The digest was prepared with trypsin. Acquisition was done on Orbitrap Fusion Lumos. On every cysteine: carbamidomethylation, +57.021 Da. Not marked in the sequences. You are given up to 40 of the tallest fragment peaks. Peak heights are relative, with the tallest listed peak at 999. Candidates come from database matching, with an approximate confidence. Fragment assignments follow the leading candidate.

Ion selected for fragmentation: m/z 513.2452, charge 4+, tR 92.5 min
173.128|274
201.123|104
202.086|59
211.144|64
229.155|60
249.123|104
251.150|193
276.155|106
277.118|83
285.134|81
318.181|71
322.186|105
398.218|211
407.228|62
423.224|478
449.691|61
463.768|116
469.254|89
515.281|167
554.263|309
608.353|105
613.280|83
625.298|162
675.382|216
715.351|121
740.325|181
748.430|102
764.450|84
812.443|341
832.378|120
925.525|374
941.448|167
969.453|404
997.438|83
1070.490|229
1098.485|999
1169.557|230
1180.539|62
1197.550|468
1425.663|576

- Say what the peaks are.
  a2 173.128, b2 201.123, int. FE-CO 249.123, y2 276.155, int. FE 277.118, y3 423.224, y4 554.263, y5 625.298, y6 740.325, b7 832.378, a8 941.448, b8 969.453, a9 1070.490, b9 1098.485, a10 1169.557, b10-NH3 1180.539, b10 1197.550, b12 1425.663

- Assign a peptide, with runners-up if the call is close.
  - SLDKEQMHEVLDAMFEK 0.99

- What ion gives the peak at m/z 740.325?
  For m/z 740.325, the assignment is y6: the last 6 residues (DAMFEK), charge 1+.